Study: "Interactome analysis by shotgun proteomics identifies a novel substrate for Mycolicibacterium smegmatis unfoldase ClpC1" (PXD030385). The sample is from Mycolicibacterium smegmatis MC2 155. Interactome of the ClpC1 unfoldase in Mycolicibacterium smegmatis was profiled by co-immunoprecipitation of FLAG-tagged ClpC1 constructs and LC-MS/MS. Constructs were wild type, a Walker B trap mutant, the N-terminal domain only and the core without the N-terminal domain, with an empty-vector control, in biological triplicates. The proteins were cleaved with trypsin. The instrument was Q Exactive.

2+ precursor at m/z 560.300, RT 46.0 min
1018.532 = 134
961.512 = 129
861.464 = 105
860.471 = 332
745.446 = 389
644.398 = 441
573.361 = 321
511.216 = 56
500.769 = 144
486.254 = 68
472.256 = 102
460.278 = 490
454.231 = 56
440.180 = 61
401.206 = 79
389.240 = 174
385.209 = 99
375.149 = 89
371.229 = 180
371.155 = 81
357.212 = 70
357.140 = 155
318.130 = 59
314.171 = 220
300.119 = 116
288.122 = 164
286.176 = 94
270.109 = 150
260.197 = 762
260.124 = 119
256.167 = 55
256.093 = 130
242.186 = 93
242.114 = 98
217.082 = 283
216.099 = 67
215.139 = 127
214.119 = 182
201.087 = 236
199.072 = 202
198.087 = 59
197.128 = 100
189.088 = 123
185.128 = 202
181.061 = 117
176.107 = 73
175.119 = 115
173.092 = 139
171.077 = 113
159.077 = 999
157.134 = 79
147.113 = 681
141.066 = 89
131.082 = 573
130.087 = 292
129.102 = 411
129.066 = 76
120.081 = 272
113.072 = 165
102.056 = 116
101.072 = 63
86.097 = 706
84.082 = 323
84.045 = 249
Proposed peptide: TGTDTAIAELK (prob. 0.99)
Calculated monoisotopic mass: 1118.5819 Da
Bonds covered: 9 of 10
Protein match: Glyoxalase family protein (MSMEG_1417, A0QSB2)
Organism: Mycolicibacterium smegmatis
Precursor neutral mass: 1118.585 Da
Fragment annotation:
  159.077 b(2)
  260.197 y(2)
  86.097 L/I immonium
  147.113 y(1)
  131.082 a(2)
  460.278 y(4)
  644.398 y(6)
  129.102 y(1)-H2O
  745.446 y(7)
  860.471 y(8)
  84.082 K-NH3 immonium
  573.361 y(5)
  130.087 y(1)-NH3
  217.082 internal-TD
  84.045 E-H2O immonium
  201.087 internal-AE
  314.171 internal-IAE
  199.072 internal-TD-H2O
  185.128 internal-AI
  371.229 y(3)-H2O
  389.240 y(3)
  288.122 internal-DTA
  357.140 b(4)-H2O
  270.109 internal-DTA-H2O
  500.769 y(10)-H2O^2
  173.092 internal-TA
  961.512 y(9)
  189.088 internal-TD-CO
  260.124 b(3)
  300.119 internal-TDT-H2O
  102.056 E immonium
  472.256 y(9)-H2O^2
  385.209 internal-AIAE
  242.114 b(3)-H2O
  286.176 internal-TAI
  242.186 y(2)-H2O
  141.066 b(2)-H2O
  375.149 b(4)
  401.206 internal-DTAI
  157.134 internal-AI-CO
  357.212 internal-TAIA
  318.130 internal-TDT
  256.167 internal-AIA